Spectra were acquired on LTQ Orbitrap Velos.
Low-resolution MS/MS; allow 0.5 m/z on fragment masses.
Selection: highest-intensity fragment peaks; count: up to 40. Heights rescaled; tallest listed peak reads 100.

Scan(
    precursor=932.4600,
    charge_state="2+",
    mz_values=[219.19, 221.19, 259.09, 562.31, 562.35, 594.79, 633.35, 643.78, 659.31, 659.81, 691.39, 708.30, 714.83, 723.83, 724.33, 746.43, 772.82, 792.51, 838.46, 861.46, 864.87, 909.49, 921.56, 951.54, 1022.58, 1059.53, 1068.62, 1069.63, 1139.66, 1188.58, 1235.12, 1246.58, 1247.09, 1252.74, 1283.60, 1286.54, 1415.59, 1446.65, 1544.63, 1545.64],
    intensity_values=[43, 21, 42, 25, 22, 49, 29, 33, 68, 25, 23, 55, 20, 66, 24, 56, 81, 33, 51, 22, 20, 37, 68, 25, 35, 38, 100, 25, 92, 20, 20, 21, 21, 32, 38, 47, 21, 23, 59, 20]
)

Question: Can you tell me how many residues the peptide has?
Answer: The peptide is 9 residues long.

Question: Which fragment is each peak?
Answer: y6 = 1139.66, b5-H3PO4 = 921.56, y8^2+ = 723.83, y3 = 746.43, b4 = 838.46, y7-H3PO4^2+ = 594.79, y7 = 1286.54, y7^2+ = 643.78, y8 = 1446.65, y7-H3PO4 = 1188.58, y8-H2O^2+ = 714.83

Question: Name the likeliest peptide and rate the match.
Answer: [+304.2054]-IC[+57.0215]M[+15.9949]IT[+79.9663]VK[+304.2054]T[+79.9663]N (fairly high, 95%)

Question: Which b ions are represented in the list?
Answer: b4.

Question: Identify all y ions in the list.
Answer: y3, y6, y7 and y8.

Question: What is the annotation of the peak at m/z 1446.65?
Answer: Peak at m/z 1446.65, assigned y8: the last 8 residues (CMITVKTN), charge 1+.